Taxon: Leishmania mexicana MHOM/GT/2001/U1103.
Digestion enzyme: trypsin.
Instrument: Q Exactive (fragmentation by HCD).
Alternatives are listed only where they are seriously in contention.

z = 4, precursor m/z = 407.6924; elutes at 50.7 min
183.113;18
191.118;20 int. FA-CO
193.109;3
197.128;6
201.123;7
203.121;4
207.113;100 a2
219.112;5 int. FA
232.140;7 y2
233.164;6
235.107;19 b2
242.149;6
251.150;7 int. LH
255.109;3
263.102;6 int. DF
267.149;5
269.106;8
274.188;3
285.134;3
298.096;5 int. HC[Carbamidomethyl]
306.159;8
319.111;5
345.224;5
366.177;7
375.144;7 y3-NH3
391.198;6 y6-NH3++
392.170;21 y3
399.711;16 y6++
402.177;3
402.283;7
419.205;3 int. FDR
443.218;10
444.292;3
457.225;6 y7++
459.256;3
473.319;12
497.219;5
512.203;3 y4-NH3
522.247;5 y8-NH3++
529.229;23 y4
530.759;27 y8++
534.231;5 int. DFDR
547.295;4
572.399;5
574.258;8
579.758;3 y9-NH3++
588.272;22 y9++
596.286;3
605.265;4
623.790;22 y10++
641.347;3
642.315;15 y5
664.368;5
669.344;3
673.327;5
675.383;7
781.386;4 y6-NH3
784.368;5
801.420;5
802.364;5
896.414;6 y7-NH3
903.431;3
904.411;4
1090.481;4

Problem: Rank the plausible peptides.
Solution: SFFADFDRLHC[Carbamidomethyl]GR
Estimated probability: 0.99
Looks chimeric with: EVDLHMVEVMHMR [z=4] - 306.159 y2; 443.218 y3; 574.258 y4; 673.327 y5; 802.364 y6